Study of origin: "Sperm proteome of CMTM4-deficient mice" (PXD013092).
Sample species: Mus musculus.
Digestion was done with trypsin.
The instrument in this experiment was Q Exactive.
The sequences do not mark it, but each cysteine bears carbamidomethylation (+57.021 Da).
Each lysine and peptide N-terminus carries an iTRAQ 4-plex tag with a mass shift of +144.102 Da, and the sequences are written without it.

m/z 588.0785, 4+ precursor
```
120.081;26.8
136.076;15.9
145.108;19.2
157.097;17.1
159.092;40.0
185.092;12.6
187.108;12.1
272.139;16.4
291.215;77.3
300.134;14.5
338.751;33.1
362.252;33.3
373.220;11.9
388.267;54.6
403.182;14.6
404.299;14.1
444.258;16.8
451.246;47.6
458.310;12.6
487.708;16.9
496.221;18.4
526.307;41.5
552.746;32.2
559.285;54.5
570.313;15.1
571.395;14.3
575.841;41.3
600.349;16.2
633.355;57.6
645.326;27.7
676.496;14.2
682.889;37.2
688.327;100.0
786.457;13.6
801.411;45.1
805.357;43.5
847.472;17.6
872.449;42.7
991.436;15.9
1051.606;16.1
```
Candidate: DLADELALVDVMEDKLK
Probability: 99%
Mods: only the fixed ones; Calculated mass: 2348.2874 Da; Mass error: -1.1 ppm; Intensity explained: 53%; Backbone bonds with an ion: 13 of 16; From protein: L-lactate dehydrogenase A chain (Ldha, P06151); Species: Mus musculus; Observed mass: 2348.285 Da; Residues whose order the peaks leave open: D1-L2, M12-D14
Fragment matches: {"b5": 688.327, "y1": 291.215, "y8++": 633.355, "b4": 559.285, "b6": 801.411, "b7": 872.449, "y6++": 526.307, "y7++": 575.841, "y9++": 682.889, "y3++": 338.751, "intact tag": 145.108, "b3": 444.258, "y6": 1051.606, "y3": 676.496, "y2": 404.299, "b2": 373.220}